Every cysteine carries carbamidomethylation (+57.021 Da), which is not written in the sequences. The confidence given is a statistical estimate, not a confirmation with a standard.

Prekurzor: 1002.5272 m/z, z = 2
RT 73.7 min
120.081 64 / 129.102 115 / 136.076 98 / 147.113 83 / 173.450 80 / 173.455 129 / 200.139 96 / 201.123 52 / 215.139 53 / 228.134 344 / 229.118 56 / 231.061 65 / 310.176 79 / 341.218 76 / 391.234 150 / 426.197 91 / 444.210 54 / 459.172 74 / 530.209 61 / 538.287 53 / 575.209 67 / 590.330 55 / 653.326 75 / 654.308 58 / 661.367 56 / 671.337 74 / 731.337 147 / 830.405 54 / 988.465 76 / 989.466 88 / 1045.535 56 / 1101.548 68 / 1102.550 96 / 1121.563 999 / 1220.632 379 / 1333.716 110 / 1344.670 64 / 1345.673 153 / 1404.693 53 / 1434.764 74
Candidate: LNINDTIVPSFEAAQPFK
How sure: 0.99
Mass error: +1.7 ppm
Bond coverage: 10 of 17
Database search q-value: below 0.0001
Source protein: Trk system potassium uptake protein TrkA (trkA, A0AA86DXK3)
Taxon: Sulfurospirillum multivorans
Precursor neutral mass: 2003.040 Da
Marked peaks: 147.11 (y1+); 391.23 (y3+); 590.33 (y5+); 661.37 (y6+); 1121.56 (y10+); 1220.63 (y11+); 1333.72 (y12+); 1434.76 (y13+); 228.13 (b2+); 341.22 (b3+); 671.34 (b6+); 129.10 (y1-H2O+); 653.33 (b6-H2O+); 654.31 (b6-NH3+); 200.14 (a2+); 215.14 (TI internal); 444.21 (INDT internal); 120.08 (immonium F)

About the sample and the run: The study covers Sulfurospirillum multivorans and Sulfurospirillum cavolei NBRC 109482. Sample details: material: cells; extract: crude extract, short SDS gel cleanup. The peptides result from digestion with trypsin. The instrument in this experiment was Orbitrap Fusion; ions were fragmented by HCD.